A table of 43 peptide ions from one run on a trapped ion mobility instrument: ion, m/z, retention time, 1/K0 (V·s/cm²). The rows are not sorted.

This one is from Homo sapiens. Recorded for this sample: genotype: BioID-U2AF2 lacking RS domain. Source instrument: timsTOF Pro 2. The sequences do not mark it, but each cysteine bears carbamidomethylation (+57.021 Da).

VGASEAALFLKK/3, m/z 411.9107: 55.0 min, 1/K0 0.748
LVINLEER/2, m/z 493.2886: 58.8 min, 1/K0 0.882
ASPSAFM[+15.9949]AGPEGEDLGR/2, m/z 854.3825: 55.1 min, 1/K0 1.079
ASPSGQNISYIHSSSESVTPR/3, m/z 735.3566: 46.7 min, 1/K0 0.990
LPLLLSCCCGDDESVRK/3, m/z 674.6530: 62.1 min, 1/K0 0.929
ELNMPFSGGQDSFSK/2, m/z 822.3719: 69.5 min, 1/K0 1.071
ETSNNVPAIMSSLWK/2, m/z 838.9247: 86.3 min, 1/K0 1.060
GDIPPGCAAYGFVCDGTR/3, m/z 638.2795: 66.7 min, 1/K0 0.925
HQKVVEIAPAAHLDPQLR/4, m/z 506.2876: 52.3 min, 1/K0 0.909
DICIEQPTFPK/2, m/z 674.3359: 67.8 min, 1/K0 0.980
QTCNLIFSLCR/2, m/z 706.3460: 72.8 min, 1/K0 1.004
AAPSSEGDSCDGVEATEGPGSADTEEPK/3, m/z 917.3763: 44.5 min, 1/K0 1.082
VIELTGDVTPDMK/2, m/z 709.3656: 65.3 min, 1/K0 1.003
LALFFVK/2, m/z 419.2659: 78.6 min, 1/K0 0.791
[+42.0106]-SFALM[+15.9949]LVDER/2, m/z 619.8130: 76.3 min, 1/K0 0.931
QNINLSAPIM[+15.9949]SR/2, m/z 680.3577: 55.9 min, 1/K0 0.988
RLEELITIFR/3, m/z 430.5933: 77.7 min, 1/K0 0.756
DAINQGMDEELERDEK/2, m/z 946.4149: 52.6 min, 1/K0 1.148
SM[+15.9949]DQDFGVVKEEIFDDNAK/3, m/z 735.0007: 69.7 min, 1/K0 0.922
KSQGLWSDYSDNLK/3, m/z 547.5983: 56.9 min, 1/K0 0.839
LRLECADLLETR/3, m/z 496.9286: 62.4 min, 1/K0 0.803
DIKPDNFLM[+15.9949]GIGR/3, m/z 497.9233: 71.5 min, 1/K0 0.820
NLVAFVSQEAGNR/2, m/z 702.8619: 66.9 min, 1/K0 1.047
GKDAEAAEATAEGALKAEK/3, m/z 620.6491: 45.3 min, 1/K0 0.953
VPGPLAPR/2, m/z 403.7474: 45.6 min, 1/K0 0.794
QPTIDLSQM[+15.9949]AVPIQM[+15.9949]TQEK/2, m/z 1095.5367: 65.8 min, 1/K0 1.231
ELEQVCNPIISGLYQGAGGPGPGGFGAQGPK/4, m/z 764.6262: 88.3 min, 1/K0 1.030
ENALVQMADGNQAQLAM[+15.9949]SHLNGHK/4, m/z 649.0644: 59.1 min, 1/K0 0.917
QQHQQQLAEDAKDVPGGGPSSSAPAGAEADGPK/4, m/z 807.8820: 43.7 min, 1/K0 1.085
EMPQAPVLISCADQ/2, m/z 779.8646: 76.1 min, 1/K0 1.040
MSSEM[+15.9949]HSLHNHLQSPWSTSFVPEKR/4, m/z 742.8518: 53.2 min, 1/K0 1.037
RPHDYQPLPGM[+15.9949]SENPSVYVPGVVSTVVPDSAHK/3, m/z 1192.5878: 73.5 min, 1/K0 1.195
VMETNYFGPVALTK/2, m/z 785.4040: 73.5 min, 1/K0 1.069
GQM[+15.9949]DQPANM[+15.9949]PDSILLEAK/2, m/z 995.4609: 62.7 min, 1/K0 1.170
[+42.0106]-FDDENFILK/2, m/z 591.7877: 87.5 min, 1/K0 0.938
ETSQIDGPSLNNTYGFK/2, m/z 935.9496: 63.4 min, 1/K0 1.130
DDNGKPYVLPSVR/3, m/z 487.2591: 53.8 min, 1/K0 0.863
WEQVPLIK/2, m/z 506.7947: 63.8 min, 1/K0 0.898
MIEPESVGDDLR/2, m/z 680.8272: 59.9 min, 1/K0 0.987
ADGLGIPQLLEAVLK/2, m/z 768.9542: 105.0 min, 1/K0 1.066
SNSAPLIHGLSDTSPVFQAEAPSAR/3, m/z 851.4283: 73.0 min, 1/K0 0.964
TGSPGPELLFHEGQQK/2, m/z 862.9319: 57.1 min, 1/K0 1.101
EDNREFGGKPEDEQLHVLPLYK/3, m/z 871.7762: 62.1 min, 1/K0 0.993